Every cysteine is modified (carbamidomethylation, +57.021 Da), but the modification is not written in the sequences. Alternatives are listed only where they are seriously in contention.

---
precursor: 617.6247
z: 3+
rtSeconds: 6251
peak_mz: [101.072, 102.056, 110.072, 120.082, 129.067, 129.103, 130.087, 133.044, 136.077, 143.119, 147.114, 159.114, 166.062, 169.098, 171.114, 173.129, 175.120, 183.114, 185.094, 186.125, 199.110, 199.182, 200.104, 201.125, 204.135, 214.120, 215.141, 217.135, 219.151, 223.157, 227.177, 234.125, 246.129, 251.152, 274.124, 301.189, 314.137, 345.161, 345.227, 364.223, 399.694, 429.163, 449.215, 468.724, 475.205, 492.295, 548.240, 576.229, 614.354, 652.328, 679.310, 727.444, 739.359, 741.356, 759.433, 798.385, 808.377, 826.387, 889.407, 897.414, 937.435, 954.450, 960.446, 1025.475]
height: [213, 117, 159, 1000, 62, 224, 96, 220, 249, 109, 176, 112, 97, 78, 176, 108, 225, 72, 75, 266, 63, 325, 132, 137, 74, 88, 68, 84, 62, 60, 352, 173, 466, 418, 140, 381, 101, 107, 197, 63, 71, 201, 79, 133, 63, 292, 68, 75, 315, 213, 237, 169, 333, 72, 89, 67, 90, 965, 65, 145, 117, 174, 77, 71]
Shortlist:
  LHPTDN[Deamidated]FAQSSCFGLR: 99%
Chemical formula: C80H119N23O26S | Protein: Phenazine biosynthesis-like domain-containing protein (PBLD, P30039) | Species: Homo sapiens | Order taken from the database: L1-H2, P3-N6, F7-A8, G14-L15
Marked peaks: 101.072 (immonium Q), 110.072 (immonium H), 120.082 (immonium F), 133.044 (immonium C(cam)), 143.119 (internal GL-28), 171.114 (internal GL), 175.120 (y(1)), 199.110 (internal PT), 200.104 (internal AQ), 223.157 (a(2)), 251.152 (b(2)), 314.137 (internal PTD), 345.227 (y(3)), 429.163 (internal PTDN[Deamidated]), 449.215 (b(8)(2+)), 468.724 (y(8)-18(2+)), 492.295 (y(4)), 548.240 (b(10)-17(2+)), 576.229 (internal PTDN[Deamidated]F), 652.328 (y(5)), 679.310 (b(6)), 739.359 (y(6)), 897.414 (b(8)), 954.450 (y(8)), 1025.475 (b(9))

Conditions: Organism: Homo sapiens. The sample: method: Q Exactive, LC-MS/MS. The protein sample was treated with trypsin for digestion. MS2 fragmentation method: HCD.